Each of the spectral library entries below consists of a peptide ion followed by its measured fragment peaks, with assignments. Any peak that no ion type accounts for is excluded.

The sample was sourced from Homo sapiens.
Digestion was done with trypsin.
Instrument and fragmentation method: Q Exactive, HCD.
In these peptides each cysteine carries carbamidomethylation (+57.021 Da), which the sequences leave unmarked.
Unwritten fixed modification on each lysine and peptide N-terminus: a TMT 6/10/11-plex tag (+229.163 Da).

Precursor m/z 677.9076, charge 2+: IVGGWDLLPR
112.09 / 53 <R-NH3 immonium>
158.09 / 77 <y_1-NH3>
159.09 / 121 <W immonium>
175.12 / 263 <y_1>
230.17 / 1000 <whole tag>
255.15 / 279 <y_2-NH3>
272.17 / 200 <y_2>
315.26 / 250 <a_1>
343.25 / 449 <b_1>
385.26 / 44 <y_3>
416.16 / 43 <internal GGWD>
442.32 / 127 <b_2>
498.34 / 514 <y_4>
556.37 / 87 <b_4>
856.47 / 45 <y_7>
857.47 / 577 <b_6>
913.49 / 136 <y_8>
970.56 / 150 <b_7>
1012.56 / 227 <y_9>
1083.65 / 56 <b_8>
Confidence: 99%

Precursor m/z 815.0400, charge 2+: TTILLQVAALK
230.17 / 1000 <whole tag>
303.22 / 54 <a_1>
331.22 / 131 <b_1>
376.28 / 432 <y_1>
432.27 / 242 <b_2>
489.36 / 164 <y_2>
517.35 / 91 <a_3>
527.34 / 42 <b_3-H2O>
545.35 / 294 <b_3>
560.40 / 162 <y_3>
631.43 / 264 <y_4>
658.43 / 359 <b_4>
730.50 / 128 <y_5>
771.52 / 194 <b_5>
858.56 / 97 <y_6>
899.57 / 218 <b_6>
971.65 / 128 <y_7>
998.65 / 87 <b_7>
1069.69 / 79 <b_8>
1084.73 / 84 <y_8>
1140.73 / 57 <b_9>
Confidence: 99%